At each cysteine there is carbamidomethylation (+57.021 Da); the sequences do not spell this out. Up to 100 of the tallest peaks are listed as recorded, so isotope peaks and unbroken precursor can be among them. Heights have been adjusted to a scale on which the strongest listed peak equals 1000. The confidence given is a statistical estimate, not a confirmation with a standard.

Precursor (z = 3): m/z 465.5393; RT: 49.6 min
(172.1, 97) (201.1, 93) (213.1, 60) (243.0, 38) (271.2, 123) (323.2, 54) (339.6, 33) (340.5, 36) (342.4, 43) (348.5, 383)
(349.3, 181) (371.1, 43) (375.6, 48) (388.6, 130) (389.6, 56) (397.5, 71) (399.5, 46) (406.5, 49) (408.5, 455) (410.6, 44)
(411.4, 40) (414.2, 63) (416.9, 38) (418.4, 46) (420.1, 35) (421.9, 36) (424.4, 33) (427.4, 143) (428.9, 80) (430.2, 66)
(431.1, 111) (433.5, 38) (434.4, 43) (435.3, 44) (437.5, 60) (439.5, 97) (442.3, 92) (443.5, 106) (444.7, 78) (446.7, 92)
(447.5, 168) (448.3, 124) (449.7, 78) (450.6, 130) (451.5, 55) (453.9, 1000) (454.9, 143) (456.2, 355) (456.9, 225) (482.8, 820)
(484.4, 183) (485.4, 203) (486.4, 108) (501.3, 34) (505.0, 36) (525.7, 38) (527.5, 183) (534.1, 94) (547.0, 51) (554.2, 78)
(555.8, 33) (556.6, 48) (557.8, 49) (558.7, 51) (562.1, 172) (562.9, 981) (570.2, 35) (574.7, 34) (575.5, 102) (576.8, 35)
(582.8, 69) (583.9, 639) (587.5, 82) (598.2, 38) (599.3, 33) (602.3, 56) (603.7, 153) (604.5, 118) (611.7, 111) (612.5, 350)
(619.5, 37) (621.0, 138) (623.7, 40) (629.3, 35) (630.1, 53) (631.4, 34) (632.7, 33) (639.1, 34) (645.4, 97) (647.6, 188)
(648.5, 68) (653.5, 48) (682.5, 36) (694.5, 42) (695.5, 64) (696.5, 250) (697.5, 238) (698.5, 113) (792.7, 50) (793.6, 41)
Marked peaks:
mz,ion
453.9,y7(2+)
562.9,y9(2+)
482.8,y8(2+)
408.5,y10(3+)
612.5,y10(2+)
388.6,y6(2+)
271.2,b3
431.1,b4
172.1,b2
645.4,y5
446.7,y11(3+)
Putative peptide: GNVCGMMPHPER[+10.0083] [confident]
PTMs: a heavy SILAC label on R12 | Formula: C49[13C]6H89N15[15N]4O17S3 | Calculated monoisotopic mass: 1393.5929 Da | Error: +2.3 ppm | Explained intensity: 34% | Source protein: Phosphoribosylformylglycinamidine synthase subunit PurQ (purQ, P65904) | Organism: Staphylococcus aureus | Measured neutral mass: 1393.596 Da | Order taken from the database: P8-R12

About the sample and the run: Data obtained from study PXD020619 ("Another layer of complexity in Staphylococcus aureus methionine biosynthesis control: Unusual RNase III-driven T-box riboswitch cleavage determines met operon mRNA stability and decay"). The sample under study is from Staphylococcus aureus subsp. aureus str. Newman. The proteins were cleaved with trypsin. Precursors were fragmented using CID. MS2 resolution: low (0.5 m/z tolerance).